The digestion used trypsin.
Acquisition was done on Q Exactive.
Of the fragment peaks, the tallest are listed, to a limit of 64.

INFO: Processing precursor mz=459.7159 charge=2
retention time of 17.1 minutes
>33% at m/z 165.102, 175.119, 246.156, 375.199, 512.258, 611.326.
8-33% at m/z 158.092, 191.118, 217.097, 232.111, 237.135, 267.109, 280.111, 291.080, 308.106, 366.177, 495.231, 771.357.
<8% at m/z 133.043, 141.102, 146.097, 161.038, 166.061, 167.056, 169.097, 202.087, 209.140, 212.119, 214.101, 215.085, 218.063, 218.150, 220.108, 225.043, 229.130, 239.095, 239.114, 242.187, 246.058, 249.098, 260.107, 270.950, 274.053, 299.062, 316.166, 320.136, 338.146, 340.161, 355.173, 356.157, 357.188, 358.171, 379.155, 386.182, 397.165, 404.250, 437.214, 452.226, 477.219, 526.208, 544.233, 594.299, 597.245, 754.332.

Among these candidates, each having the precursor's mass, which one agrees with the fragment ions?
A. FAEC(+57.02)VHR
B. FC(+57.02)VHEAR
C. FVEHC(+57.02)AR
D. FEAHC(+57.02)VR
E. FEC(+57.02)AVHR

The answer is B. Matched b and y fragment ions: 3 for A, 9 for B, 4 for C, 3 for D and 3 for E.

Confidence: 0.99
Assignments: 133.043 is imm(C(cam)) | 158.092 is y1-NH3 | 175.119 is y1 | 209.140 is int(VH-CO) | 229.130 is y2-NH3 | 232.111 is int(C(+57.02)V-CO) | 237.135 is int(VH) | 239.114 is int(HE-CO) | 246.156 is y2 | 249.098 is int(HE-H2O) | 260.107 is int(C(+57.02)V) | 267.109 is int(HE) | 280.111 is a2 | 308.106 is b2 | 320.136 is int(HEA-H2O) | 338.146 is int(HEA) | 357.188 is y3-H2O | 358.171 is y3-NH3 | 366.177 is int(VHE) | 375.199 is y3 | 386.182 is y6++ | 397.165 is int(C(+57.02)VH) | 437.214 is int(VHEA) | 495.231 is y4-NH3 | 512.258 is y4 | 526.208 is int(C(+57.02)VHE) | 544.233 is b4 | 594.299 is y5-NH3 | 611.326 is y5 | 754.332 is y6-NH3 | 771.357 is y6